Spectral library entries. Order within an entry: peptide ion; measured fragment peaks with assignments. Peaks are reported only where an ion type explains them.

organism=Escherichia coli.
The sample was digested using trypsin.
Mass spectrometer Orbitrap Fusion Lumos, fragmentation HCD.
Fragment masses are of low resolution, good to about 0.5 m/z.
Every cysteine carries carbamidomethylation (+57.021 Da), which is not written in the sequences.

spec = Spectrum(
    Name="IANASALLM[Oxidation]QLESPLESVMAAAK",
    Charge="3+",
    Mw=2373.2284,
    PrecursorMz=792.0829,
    peaks=[(129.16, 86, "y1-18"), (147.19, 43, "y1"), (157.21, 66, "a2"), (185.20, 100, "b2"), (299.18, 47, "b3"), (360.18, 36, "y4"), (439.32, 35, "b5-18"), (491.31, 48, "y5"), (528.36, 57, "b6"), (641.37, 41, "b7"), (677.40, 65, "y7"), (728.43, 69, "b14(2+)"), (754.53, 43, "b8"), (806.47, 56, "y8"), (919.62, 38, "y9"), (1016.58, 87, "y10"), (1017.63, 45, "y10 iso1"), (1103.60, 59, "y11"), (1104.59, 39, "y11 iso1"), (1232.65, 36, "y12"), (1233.59, 35, "y12 iso1")]
)
Probability correct: 99%

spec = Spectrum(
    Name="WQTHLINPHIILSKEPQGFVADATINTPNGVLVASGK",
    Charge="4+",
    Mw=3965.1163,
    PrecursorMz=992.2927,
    peaks=[(129.26, 52, "y1-18"), (159.19, 50, "immonium W"), (204.30, 31, "y2"), (291.30, 33, "y3"), (315.29, 29, "b2"), (362.32, 57, "y4"), (461.36, 36, "y5"), (471.47, 37, "y10(2+)"), (553.40, 30, "b4"), (564.58, 89, "b9(2+)"), (574.44, 54, "y6"), (575.43, 27, "y6 iso1"), (621.11, 69, "b10(2+)"), (666.42, 35, "b5"), (677.68, 47, "b11(2+)"), (730.55, 24, "y8"), (779.55, 39, "b6"), (844.67, 24, "y9"), (893.56, 47, "b7"), (894.50, 33, "b7 iso1"), (941.67, 100, "y10"), (942.67, 50, "y10 iso1"), (1042.69, 23, "y11"), (1156.73, 46, "y12"), (1157.76, 29, "y12 iso1")]
)
Probability correct: 90%

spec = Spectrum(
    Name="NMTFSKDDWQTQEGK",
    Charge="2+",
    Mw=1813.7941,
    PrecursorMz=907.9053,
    peaks=[(129.15, 97, "y1-18"), (147.09, 47, "y1"), (159.15, 64, "immonium W"), (186.15, 35, "y2-18"), (204.21, 93, "y2"), (218.09, 78, "a2"), (229.18, 37, "b2-17"), (246.14, 100, "b2"), (329.19, 83, "b3-18"), (333.12, 35, "y3"), (347.28, 34, "b3"), (476.24, 34, "b4-18"), (562.34, 50, "y5"), (876.38, 35, "y7"), (1106.50, 40, "y9"), (1321.74, 33, "y11")]
)
Probability correct: 99%

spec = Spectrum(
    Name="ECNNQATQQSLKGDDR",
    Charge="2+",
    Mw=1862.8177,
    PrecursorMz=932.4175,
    peaks=[(175.17, 61, "y1"), (272.10, 19, "b2-18"), (290.15, 100, "y2 or b2"), (462.22, 56, "y4"), (500.27, 46, "b4-18"), (518.28, 28, "b4"), (590.29, 35, "y5"), (591.29, 15, "y5 iso1"), (628.28, 17, "b5-18"), (629.28, 17, "b5-17"), (646.36, 31, "b5"), (790.45, 33, "y7"), (791.42, 19, "y7 iso1"), (918.56, 23, "y8"), (919.56, 16, "y8 iso1"), (1046.59, 42, "y9"), (1047.60, 26, "y9 iso1"), (1147.58, 45, "y10"), (1148.63, 24, "y10 iso1"), (1218.70, 42, "y11"), (1219.73, 28, "y11 iso1")]
)
Probability correct: 99%